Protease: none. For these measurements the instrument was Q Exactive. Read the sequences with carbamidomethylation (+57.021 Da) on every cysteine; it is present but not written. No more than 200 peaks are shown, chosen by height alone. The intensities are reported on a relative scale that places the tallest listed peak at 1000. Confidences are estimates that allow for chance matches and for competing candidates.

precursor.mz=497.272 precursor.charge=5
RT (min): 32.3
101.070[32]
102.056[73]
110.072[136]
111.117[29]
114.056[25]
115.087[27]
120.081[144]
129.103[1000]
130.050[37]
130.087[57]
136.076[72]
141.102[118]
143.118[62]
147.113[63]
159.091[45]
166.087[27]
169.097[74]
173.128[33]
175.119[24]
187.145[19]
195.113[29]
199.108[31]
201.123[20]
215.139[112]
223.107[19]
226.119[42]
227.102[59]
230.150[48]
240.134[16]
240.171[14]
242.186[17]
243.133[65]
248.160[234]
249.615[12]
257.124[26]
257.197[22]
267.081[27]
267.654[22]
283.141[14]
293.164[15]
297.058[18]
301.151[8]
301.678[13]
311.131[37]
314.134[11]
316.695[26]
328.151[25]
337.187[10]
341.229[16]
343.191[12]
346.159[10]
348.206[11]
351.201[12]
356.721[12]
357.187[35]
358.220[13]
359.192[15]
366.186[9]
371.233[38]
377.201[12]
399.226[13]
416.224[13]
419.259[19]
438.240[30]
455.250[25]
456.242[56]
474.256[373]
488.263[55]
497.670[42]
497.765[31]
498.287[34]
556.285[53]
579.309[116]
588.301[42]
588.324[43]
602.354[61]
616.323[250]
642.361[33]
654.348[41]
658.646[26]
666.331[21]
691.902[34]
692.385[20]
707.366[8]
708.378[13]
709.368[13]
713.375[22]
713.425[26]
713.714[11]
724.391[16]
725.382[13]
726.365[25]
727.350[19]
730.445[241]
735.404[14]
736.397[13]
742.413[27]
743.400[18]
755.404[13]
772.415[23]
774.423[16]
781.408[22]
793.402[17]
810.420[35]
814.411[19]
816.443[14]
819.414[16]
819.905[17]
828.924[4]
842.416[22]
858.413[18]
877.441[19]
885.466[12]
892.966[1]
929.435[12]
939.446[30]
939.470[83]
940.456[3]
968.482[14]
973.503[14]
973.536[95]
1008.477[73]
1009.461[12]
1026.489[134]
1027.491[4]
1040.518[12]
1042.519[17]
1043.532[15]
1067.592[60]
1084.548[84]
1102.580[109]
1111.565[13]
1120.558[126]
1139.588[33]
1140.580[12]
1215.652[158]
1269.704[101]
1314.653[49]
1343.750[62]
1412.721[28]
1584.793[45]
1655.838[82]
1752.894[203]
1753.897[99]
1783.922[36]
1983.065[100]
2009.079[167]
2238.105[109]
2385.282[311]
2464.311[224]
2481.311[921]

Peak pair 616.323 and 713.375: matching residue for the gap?
They sit 97.052 apart, and that matches proline (P) (residue mass 97.053).

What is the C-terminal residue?
Lysine, symbol K.

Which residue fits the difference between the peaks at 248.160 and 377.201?
Gap: 129.041 | Match: glutamate (E) | Residue mass: 129.043

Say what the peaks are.
m/z 129.10: y1-H2O
m/z 474.26: y4
m/z 2385.28: y21
m/z 616.32: b5
m/z 730.45: y6
m/z 248.16: y2
m/z 1752.89: b16
m/z 2009.08: b18
m/z 1215.65: y11
m/z 1026.49: b9
m/z 141.10: a2
m/z 215.14: internal LE-CO
m/z 1102.58: y10
m/z 1753.90: b16 M+1
m/z 973.54: y9
m/z 939.47: b8
m/z 169.10: b2
m/z 1008.48: b9-H2O
m/z 102.06: immonium E
m/z 136.08: immonium Y
m/z 243.13: internal LE
m/z 147.11: y1
m/z 1343.75: y12
m/z 602.35: y5
m/z 1067.59: y19-NH3++
m/z 227.10: internal PE
m/z 130.09: y1-NH3
m/z 456.24: y4-H2O
m/z 488.26: b4
m/z 230.15: y2-H2O
m/z 588.32: a5
m/z 226.12: internal QP
m/z 810.42: b7
m/z 357.19: b6++
m/z 1139.59: b10
m/z 173.13: internal SL-CO
m/z 101.07: immonium Q
m/z 199.11: internal PE-CO
m/z 195.11: internal PP
m/z 713.43: y6-NH3
m/z 328.15: internal PET
m/z 257.20: internal KK
m/z 713.38: b6
m/z 201.12: internal SL
m/z 242.19: internal LK
m/z 793.40: b7-NH3
m/z 293.16: y5-NH3++
m/z 359.19: y3-H2O
m/z 755.40: b13++
m/z 301.68: y5++
m/z 356.72: y6-H2O++
m/z 1009.46: b9-NH3
m/z 885.47: y8-NH3
m/z 377.20: y3
m/z 314.13: internal PES
m/z 301.15: internal GDK
m/z 1027.49: b9 M+1

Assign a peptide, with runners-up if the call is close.
PAYRQPPESLKLEAGDKKPETK (secure)

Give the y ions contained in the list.
y1, y2, y3, y4, y5, y6, y9, y10, y11, y12 and y21.

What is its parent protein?
NADH dehydrogenase [ubiquinone] iron-sulfur protein 3, mitochondrial (Ndufs3, Q9DCT2), residues 242 to 263.

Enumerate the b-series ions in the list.
b2, b4, b5, b6, b7, b8, b9, b10, b13, b16 and b18.

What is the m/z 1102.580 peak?
At m/z 1102.580: y10, corresponding to the last 10 residues (EAGDKKPETK), charge 1+.